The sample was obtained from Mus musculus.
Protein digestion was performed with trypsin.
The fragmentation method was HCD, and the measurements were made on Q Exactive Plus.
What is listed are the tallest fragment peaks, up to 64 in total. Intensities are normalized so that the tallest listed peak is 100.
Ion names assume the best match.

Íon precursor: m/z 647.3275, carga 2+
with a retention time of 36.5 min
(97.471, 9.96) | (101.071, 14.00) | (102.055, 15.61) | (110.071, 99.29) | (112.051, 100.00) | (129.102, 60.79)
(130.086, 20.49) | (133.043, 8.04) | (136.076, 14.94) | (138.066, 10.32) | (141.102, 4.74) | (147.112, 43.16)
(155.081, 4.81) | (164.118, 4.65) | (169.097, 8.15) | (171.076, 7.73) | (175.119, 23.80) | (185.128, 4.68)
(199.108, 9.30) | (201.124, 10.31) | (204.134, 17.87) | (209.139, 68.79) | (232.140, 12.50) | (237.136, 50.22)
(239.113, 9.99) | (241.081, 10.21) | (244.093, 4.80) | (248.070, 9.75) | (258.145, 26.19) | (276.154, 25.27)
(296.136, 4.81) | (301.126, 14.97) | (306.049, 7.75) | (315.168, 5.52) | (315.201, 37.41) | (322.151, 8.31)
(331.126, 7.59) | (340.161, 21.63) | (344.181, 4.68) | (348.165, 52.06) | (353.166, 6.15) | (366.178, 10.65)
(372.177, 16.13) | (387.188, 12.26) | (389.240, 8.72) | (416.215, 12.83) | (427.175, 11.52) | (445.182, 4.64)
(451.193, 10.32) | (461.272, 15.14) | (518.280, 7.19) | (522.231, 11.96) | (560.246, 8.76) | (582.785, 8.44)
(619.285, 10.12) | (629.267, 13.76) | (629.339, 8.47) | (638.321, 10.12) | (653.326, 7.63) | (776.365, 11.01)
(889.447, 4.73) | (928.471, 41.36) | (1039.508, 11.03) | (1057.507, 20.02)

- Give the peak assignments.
  147.112 → y1
276.154 → y2
518.280 → y4
416.215 → y8 2+
928.471 → y9
1057.507 → y10
237.136 → b2
366.178 → b3
353.166 → b7 2+
776.365 → b8
889.447 → b9
129.102 → y1-H2O
130.086 → y1-NH3
258.145 → y2-H2O
387.188 → y3-H2O
1039.508 → y10-H2O
348.165 → b3-H2O
209.139 → a2
638.321 → parent-H2O 2+
155.081 → PG internal
185.128 → AI internal
340.161 → PGNA internal
372.177 → IQ(deam)E internal
102.055 → imm. E
110.071 → imm. H

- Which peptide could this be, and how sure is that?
  HVEPGNAAIQ(deam)EK (prob. 0.99)

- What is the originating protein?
  Hydroxyacylglutathione hydrolase, mitochondrial (Hagh, Q99KB8), residues 234 to 245.

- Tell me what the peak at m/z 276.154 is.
  m/z 276.154 represents y2, namely the last 2 residues (EK), charge 1+.

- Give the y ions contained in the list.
  y1, y2, y4, y8, y9 and y10.